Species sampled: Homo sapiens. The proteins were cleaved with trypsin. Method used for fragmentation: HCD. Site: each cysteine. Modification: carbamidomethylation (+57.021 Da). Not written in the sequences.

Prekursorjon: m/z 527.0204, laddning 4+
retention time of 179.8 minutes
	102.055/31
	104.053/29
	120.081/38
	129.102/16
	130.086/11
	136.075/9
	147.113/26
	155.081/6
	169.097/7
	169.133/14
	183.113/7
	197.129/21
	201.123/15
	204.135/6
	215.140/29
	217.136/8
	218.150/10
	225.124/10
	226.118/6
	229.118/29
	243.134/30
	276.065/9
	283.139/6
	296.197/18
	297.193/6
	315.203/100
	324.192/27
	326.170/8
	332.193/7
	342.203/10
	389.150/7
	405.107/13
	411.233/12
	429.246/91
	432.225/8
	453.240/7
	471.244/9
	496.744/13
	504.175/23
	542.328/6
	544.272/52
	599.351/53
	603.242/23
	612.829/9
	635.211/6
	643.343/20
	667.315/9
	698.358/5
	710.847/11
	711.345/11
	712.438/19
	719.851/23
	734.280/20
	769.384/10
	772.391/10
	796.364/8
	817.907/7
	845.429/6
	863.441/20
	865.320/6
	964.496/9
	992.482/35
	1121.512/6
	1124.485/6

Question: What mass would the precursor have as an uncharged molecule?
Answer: Result 2104.052 Da; calc: (m/z − 1.00728) × 4.

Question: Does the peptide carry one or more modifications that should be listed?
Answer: The answer is no.

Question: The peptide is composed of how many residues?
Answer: It has 18 residues.

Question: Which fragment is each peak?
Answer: 102.055 is a1+, 120.081 is Imm-F, 129.102 is y1-H2O+, 130.086 is y1-NH3+, 147.113 is y1+, 169.097 is internal PA, 169.133 is internal PV-CO, 197.129 is internal PV, 201.123 is y2-NH3+, 215.140 is a2+, 218.150 is y2+, 225.124 is b2-H2O+, 229.118 is internal VE, 243.134 is b2+, 297.193 is y3-H2O+, 315.203 is y3+, 324.192 is b3-H2O+, 326.170 is internal VEP, 342.203 is b3+, 453.240 is b4-H2O+, 471.244 is b4+, 544.272 is y5+, 643.343 is y6+, 710.847 is y12-H2O++, 711.345 is y12-NH3++, 719.851 is y12++, 769.384 is y13++, 772.391 is y7+, 817.907 is y14++

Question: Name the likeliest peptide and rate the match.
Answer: ELVEPVSRFFEEVNDPAK 99%

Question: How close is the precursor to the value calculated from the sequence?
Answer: Calculated m/z 527.0192 implies an error of +2.3 ppm.